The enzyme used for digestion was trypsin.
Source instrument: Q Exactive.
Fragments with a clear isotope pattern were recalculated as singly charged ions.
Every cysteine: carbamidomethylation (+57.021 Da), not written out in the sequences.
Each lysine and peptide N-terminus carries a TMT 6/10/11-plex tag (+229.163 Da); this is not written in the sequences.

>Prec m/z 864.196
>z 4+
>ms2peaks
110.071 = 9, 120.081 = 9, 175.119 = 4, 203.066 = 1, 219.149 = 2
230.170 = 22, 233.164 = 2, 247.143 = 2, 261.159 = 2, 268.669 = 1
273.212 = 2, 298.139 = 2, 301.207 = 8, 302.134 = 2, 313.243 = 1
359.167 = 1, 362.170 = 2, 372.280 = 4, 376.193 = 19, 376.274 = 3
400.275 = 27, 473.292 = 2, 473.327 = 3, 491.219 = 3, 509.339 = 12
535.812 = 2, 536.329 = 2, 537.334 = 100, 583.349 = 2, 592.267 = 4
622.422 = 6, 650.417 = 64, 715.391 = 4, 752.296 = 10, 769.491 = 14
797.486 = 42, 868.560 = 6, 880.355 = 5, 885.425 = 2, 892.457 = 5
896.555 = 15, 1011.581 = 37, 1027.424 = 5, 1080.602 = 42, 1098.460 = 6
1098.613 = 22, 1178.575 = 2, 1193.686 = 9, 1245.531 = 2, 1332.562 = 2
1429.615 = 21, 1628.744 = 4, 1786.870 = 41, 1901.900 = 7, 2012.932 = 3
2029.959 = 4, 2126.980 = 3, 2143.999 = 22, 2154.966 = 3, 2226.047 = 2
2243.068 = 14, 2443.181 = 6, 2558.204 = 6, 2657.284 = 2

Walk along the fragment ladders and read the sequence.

The precursor ion at m/z 864.196 carries charge 4+, so its neutral mass is 3452.755 Da.

y ladder from the C-terminus, baseline water + proton = 19.018:
y1 175.119: +156.101 = R
y3 376.193: +201.074 = a gap that could be N + S
y4 491.219: +115.026 = D
y5 592.267: +101.048 = T
y6 752.296: +160.029 = C(+57.02)
y7 880.355: +128.059 = Q
y8 1027.424: +147.069 = F
y9 1098.460: +71.036 = A
y10 1245.531: +147.071 = F
y11 1332.562: +87.031 = S
y12 1429.615: +97.053 = P
y13 1786.870: +357.255 = K(+229.16)
y14 1901.900: +115.030 = D
y15 2029.959: +128.059 = Q
y16 2143.999: +114.040 = N
y17 2243.068: +99.069 = V
y19 2443.181: +200.113 = a gap that could be L/I + S, or T + V
y20 2558.204: +115.023 = D
y21 2657.284: +99.080 = V
The gap from the last y ion to the whole peptide (MH+) is 796.48, which corresponds to a gap, not read here

b series, read from the N-terminus, starting from a proton (1.007):
b1 301.207: +300.200 = A with the terminal +229.16
b2 400.275: +99.068 = V
b3 537.334: +137.059 = H
b4 650.417: +113.083 = L/I
b5 797.486: +147.069 = F
b6 896.555: +99.069 = V
b7 1011.581: +115.026 = D
b8 1098.613: +87.032 = S

From b 1098.613, y 2243.068 and the neutral mass: 113.09 = L/I

Reading, N- to C-terminus: AVHLFVDSLVNQDKPSFAFQCTD(201.074 Da)R (unresolved stretches are given as masses). I and L are not distinguished.

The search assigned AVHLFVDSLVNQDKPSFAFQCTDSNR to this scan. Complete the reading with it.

SN weighs 201.075, for the gap of 201.074.
Peptide mass: 3452.755 Da (calculated).

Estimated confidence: 99%
Labelled peaks:
mz,ion
537.334,b3
650.417,b4
797.486,b5
1080.602,b8-H2O
1786.870,y13
1011.581,b7
400.275,b2
2143.999,y16
1098.613,b8
230.170,whole tag
1429.615,y12
376.193,y3
896.555,b6
769.491,a5
2243.068,y17
509.339,a3
752.296,y6
1193.686,b9-H2O
120.081,imm F
110.071,imm H
301.207,b1
1901.900,y14
2443.181,y19
868.560,a6
622.422,a4
2558.204,y20
1098.460,y9
1027.424,y8
880.355,y7
2029.959,y15
372.280,a2
175.119,y1
592.267,y5
715.391,internal NQDK
2126.980,y16-NH3
2012.932,y15-NH3
491.219,y4
1332.562,y11
885.425,y13-NH3^2
261.159,internal LF
2657.284,y21
219.149,internal FV-CO
302.134,internal VDS
273.212,a1
362.170,internal FVD
473.292,internal DK
2226.047,y17-NH3
233.164,internal LF-CO
247.143,internal FV
1245.531,y10
1178.575,y18^2
359.167,y3-NH3
203.066,internal DS